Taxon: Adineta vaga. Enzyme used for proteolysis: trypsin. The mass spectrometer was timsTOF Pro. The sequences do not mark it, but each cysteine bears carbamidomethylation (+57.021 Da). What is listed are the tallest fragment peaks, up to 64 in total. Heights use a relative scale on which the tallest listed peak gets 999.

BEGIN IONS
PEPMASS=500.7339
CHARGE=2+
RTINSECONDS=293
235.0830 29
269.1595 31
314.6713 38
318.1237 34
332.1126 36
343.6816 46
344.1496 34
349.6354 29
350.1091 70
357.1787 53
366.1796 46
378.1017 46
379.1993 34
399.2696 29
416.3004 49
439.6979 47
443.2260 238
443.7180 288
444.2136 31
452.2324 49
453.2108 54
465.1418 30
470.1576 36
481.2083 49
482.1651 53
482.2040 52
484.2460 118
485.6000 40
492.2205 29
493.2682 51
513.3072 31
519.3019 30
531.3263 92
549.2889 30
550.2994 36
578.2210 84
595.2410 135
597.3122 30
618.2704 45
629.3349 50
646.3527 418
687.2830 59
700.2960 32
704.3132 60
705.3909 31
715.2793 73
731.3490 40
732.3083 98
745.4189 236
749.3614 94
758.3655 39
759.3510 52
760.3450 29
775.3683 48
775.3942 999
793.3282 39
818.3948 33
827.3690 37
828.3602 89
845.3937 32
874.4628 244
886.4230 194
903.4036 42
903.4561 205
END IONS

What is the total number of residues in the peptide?
Number of residues: 8.

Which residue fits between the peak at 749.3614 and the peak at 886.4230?
Taking the difference yields 137.0616, in agreement with histidine (H), residue mass 137.0589.

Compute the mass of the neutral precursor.
A neutral mass of 999.453 Da follows from (m/z − 1.00728) × 2.

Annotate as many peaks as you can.
269.16 y2; 519.30 y4; 749.36 y6; 886.42 y7; 443.72 y7²⁺; 482.17 b4; 595.24 b5; 732.31 b6; 845.39 b7; 731.35 y6-H2O; 366.18 y6-H2O²⁺; 235.08 b2-NH3; 350.11 b3-NH3; 465.14 b4-NH3; 578.22 b5-NH3; 715.28 b6-NH3; 827.37 b7-H2O; 828.36 b7-NH3; 704.31 a6; 492.22 precursor-NH3²⁺; 344.15 internal DDL; 481.21 internal HDDL

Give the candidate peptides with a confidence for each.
{"NHDDLHLH": 0.98}

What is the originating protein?
C2 domain-containing protein (EDS130_LOCUS28705, A0A815GKV9, Adineta ricciae), residues 65 to 72; number of other genes with the same peptide: 1.